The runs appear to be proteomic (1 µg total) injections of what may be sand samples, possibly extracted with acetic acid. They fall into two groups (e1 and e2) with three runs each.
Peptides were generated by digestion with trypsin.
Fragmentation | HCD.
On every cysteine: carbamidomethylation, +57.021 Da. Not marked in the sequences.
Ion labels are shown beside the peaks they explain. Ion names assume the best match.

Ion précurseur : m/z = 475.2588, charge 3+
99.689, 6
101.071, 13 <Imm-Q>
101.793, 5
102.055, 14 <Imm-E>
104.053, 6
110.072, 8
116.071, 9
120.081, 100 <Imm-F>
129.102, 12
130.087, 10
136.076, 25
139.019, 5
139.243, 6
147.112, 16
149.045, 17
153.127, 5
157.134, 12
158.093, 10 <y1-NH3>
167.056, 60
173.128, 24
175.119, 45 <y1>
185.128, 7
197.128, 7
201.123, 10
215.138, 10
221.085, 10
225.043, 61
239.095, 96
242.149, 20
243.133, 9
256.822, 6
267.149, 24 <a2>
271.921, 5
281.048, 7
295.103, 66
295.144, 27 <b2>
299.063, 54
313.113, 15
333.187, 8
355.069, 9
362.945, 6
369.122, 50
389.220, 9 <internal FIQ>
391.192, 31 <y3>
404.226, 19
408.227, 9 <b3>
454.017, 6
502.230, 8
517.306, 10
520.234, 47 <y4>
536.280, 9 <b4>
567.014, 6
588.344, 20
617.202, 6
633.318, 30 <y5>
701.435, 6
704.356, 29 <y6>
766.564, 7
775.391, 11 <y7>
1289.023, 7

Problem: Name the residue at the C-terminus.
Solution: The residue is arginine (R).

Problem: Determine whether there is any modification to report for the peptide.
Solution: Nope.

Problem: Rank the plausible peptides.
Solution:
1. FFIQLAALESER	confident, 99%